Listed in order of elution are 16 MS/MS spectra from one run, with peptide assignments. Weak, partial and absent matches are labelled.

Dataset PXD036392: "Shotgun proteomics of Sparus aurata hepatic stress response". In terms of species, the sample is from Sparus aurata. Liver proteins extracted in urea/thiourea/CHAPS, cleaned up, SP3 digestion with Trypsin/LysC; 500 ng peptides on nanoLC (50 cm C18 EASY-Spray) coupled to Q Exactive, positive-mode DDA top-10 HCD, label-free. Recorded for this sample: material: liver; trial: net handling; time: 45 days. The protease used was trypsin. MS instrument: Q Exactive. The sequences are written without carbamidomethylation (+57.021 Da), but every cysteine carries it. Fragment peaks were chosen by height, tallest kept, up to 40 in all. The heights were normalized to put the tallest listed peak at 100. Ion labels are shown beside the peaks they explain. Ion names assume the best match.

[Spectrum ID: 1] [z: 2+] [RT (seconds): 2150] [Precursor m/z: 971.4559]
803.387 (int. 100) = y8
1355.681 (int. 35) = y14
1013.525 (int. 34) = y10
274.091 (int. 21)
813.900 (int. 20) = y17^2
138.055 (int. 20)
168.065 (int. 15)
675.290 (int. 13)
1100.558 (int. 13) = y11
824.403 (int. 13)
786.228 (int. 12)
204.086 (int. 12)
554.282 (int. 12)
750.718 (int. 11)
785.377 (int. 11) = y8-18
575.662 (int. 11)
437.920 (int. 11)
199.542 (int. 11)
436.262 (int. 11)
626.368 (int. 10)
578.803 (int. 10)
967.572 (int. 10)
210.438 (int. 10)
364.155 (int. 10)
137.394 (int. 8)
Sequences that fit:
1. EGEPSSPGTSPLPPSSNSSK, probability 90%
Formula: C80H128N22O34
Share of listed intensity explained: 48%
Precursor neutral mass: 1940.897 Da

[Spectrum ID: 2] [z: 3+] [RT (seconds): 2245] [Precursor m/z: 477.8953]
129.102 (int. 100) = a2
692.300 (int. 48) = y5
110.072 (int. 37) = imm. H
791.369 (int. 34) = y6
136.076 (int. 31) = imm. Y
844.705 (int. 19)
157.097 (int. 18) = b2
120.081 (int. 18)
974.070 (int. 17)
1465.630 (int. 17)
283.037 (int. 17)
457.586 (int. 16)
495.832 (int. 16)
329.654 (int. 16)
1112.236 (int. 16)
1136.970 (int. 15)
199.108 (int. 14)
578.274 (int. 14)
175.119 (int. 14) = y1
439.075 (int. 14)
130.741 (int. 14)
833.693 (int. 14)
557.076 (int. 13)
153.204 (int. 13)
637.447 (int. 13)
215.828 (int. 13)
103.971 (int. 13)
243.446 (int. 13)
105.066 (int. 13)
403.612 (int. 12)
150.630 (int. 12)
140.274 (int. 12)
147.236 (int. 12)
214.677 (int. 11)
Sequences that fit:
1. GVSPYHVVEECR, probability 90%
Formula: C61H94N18O20S
Share of listed intensity explained: 42%
Precursor neutral mass: 1430.664 Da

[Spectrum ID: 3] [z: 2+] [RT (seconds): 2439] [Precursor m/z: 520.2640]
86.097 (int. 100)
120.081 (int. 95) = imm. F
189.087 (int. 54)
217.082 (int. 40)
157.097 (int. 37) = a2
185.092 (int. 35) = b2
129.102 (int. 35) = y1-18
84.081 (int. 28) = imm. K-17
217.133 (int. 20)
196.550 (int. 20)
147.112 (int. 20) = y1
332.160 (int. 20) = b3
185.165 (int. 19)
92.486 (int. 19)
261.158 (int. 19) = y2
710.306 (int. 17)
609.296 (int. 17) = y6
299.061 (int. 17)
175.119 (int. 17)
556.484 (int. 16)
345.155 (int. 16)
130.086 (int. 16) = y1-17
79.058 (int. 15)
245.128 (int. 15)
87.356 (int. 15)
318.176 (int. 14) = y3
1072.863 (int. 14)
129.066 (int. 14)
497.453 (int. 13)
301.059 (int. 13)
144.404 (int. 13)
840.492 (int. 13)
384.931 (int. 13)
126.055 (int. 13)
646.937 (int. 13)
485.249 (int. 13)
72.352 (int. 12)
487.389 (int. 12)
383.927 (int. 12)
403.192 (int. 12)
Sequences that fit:
1. SPFVGYAGNK, probability 99%
Formula: C48H70N12O14
Share of listed intensity explained: 37%
Precursor neutral mass: 1038.513 Da

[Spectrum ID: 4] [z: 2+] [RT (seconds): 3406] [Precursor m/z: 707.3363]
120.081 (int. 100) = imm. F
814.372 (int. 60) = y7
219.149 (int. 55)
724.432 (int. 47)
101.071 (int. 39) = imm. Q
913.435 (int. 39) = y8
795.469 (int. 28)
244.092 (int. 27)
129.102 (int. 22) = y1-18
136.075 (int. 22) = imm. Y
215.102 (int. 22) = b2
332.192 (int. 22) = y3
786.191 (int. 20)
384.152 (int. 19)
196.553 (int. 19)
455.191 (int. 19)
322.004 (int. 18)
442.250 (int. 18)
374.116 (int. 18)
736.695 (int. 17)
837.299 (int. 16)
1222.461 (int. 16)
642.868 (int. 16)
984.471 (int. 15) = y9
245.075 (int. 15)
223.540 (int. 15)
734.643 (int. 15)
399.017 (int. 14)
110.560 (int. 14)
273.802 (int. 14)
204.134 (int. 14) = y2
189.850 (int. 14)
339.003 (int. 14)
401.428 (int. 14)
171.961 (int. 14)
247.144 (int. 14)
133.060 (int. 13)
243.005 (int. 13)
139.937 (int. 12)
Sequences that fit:
1. VDQSAVGFDYQGK, probability 99%
Formula: C62H92N16O22
Share of listed intensity explained: 39%
Precursor neutral mass: 1412.658 Da

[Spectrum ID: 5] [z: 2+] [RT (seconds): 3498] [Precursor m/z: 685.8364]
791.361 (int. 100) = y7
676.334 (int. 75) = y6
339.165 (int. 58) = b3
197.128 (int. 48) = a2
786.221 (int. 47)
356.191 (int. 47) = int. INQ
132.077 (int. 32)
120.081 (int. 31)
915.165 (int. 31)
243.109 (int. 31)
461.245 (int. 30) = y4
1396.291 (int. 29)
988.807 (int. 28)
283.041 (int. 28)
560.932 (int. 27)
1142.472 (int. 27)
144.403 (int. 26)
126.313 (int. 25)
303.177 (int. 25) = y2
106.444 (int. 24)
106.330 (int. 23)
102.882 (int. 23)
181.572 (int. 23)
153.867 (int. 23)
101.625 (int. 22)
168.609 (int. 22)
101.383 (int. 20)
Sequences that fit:
1. (-17.03)-QINQLDSQSAQR, probability 90%
Formula: C55H91N19O22
Share of listed intensity explained: 42%
Precursor neutral mass: 1369.658 Da

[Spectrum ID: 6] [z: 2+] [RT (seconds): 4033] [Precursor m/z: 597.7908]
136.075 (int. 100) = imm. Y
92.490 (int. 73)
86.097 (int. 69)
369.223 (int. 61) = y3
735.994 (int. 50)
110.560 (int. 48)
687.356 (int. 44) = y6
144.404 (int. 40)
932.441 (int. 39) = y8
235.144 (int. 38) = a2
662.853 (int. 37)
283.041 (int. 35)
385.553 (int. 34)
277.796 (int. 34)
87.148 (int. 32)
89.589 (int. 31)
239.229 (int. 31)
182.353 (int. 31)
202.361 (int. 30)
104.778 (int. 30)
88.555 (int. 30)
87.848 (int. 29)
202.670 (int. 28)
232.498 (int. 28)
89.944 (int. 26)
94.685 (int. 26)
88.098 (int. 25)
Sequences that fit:
1. VYNMGFNPPR, probability 90%
Formula: C54H79N15O14S
Share of listed intensity explained: 26%
Precursor neutral mass: 1193.567 Da

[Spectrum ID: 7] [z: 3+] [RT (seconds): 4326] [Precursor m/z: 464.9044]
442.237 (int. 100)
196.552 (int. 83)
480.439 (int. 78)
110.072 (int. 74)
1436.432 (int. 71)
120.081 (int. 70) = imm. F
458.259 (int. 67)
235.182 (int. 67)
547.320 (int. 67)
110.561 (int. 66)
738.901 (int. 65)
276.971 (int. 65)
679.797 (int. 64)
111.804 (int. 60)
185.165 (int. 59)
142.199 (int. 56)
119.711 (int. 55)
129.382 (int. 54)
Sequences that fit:
1. SLTLPQENFGSLS, probability 60%
Precursor neutral mass: 1391.691 Da

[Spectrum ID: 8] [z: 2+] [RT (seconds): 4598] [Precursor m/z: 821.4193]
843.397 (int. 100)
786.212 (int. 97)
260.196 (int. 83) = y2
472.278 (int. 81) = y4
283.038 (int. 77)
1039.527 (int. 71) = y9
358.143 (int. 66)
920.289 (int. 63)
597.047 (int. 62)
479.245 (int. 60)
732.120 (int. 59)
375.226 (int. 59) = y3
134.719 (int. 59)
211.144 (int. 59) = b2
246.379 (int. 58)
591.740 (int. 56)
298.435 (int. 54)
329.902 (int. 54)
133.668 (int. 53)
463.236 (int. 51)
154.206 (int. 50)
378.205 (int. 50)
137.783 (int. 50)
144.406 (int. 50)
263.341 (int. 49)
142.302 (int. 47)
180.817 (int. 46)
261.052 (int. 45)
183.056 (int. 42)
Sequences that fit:
1. LPTGYAMIEGHPDLK, probability 90%
Formula: C74H116N18O22S
Share of listed intensity explained: 20%
Precursor neutral mass: 1640.824 Da

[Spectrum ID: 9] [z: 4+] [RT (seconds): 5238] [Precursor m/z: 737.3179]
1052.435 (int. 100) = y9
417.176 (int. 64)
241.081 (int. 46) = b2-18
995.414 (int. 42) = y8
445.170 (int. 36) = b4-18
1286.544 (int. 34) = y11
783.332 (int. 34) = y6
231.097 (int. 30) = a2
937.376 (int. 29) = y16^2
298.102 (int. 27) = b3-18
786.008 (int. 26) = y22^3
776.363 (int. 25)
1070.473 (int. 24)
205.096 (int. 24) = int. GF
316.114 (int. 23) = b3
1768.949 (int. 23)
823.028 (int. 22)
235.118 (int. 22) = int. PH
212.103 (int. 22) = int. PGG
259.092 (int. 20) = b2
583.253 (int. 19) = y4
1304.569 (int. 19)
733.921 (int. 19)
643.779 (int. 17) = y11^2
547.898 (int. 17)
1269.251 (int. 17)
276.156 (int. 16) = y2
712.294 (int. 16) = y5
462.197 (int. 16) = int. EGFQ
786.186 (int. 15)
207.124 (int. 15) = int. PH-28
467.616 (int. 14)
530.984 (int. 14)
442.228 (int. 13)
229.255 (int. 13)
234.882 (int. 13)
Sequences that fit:
1. EEGFQPGGASLHSMMTPHGPDAECFEK, probability 90%
Formula: C125H184N34O43S3
Share of listed intensity explained: 66%
Precursor neutral mass: 2945.242 Da

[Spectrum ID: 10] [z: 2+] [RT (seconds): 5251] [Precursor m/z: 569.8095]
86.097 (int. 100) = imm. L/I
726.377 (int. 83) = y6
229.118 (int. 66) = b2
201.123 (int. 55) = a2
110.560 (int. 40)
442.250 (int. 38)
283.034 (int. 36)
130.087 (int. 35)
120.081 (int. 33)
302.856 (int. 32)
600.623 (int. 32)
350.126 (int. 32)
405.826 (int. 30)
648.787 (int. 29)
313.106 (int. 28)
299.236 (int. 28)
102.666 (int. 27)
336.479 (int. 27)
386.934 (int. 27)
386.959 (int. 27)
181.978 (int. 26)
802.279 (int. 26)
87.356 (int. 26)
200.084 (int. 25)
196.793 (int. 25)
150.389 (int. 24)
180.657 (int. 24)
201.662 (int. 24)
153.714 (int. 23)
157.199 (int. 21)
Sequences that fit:
1. DILAPPDLER, probability 60%
Precursor neutral mass: 1137.604 Da

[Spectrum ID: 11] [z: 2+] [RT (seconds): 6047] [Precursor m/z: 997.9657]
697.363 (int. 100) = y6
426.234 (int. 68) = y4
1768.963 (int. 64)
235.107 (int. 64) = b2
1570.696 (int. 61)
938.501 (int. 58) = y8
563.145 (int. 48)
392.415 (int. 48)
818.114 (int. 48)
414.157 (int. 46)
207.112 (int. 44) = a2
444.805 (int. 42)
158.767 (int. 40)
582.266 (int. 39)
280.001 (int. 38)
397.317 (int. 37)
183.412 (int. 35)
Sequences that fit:
1. AYFGMEDGSVQIRDPPVN, probability 60%
Precursor neutral mass: 1993.917 Da

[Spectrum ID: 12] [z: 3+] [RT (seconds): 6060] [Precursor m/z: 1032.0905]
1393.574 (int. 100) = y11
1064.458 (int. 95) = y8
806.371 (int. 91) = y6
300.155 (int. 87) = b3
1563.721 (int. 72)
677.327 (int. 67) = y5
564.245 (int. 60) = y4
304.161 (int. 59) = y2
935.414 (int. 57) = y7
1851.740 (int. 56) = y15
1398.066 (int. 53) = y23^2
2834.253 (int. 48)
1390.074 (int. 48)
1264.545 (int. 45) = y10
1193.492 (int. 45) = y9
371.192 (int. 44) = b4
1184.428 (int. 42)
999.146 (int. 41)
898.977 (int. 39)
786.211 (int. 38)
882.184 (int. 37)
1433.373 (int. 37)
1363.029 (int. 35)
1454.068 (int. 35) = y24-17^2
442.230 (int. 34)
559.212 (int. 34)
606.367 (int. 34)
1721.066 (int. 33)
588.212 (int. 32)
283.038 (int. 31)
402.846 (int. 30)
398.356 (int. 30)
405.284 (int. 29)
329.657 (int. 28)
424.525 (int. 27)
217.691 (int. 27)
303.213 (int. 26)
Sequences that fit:
1. AVEAFNDTEEHAEEEEAEEEELMEER, probability 90%
Formula: C126H188N32O57S
Share of listed intensity explained: 52%
Precursor neutral mass: 3093.250 Da

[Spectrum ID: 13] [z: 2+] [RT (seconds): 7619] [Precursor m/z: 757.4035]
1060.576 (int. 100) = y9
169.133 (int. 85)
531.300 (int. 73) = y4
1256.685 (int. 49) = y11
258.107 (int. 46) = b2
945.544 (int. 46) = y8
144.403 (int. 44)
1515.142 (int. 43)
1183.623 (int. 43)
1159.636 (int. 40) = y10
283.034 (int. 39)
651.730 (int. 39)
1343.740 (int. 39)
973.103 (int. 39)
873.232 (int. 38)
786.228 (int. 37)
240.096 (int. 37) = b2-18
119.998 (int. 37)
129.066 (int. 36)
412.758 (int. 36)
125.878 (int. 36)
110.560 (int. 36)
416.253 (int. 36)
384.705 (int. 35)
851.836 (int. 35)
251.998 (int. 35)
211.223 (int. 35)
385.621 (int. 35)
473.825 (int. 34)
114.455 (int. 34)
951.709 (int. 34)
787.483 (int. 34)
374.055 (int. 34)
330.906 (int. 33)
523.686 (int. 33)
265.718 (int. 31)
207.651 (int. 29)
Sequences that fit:
1. EQPVDTSLIGWIR, probability 90%
Formula: C68H108N18O21
Share of listed intensity explained: 26%
Precursor neutral mass: 1512.792 Da

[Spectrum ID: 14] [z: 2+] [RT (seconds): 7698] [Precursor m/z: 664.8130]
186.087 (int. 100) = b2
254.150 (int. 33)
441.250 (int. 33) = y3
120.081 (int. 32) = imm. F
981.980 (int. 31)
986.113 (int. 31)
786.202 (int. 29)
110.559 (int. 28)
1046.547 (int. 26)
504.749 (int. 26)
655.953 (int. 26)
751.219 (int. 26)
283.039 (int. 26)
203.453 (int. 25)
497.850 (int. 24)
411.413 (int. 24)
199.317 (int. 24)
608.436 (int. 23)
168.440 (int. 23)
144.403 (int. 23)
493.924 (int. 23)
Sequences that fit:
1. ANLEEMAEFFK, probability 60%
Precursor neutral mass: 1327.611 Da

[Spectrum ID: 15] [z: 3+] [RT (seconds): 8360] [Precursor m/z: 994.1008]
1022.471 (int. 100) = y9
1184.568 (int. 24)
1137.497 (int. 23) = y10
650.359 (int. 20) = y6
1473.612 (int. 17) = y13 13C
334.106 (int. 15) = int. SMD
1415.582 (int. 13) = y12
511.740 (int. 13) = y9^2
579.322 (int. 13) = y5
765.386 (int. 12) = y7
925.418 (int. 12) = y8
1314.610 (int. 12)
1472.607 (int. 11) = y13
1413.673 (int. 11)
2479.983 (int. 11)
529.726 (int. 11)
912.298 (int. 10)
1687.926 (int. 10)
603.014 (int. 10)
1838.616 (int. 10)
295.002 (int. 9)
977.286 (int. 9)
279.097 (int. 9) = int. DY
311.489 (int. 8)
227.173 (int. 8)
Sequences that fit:
1. SLYNEELVSMDVQGDYDPCDASGFIR, probability 90%
Formula: C127H190N32O47S2
Share of listed intensity explained: 64%
Precursor neutral mass: 2979.281 Da

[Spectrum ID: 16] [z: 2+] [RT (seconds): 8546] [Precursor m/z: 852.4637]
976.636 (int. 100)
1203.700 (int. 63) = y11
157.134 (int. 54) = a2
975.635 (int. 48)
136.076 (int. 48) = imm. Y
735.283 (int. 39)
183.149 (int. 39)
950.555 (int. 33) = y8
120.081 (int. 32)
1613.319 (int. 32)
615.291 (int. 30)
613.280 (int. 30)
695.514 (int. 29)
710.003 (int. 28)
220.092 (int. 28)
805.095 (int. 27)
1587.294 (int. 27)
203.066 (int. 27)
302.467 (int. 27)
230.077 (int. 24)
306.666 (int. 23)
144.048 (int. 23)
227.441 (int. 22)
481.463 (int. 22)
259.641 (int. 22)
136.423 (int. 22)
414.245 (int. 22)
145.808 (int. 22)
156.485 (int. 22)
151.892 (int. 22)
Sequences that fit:
1. ALNDSPVGLATYILEK, probability 60%
Precursor neutral mass: 1702.913 Da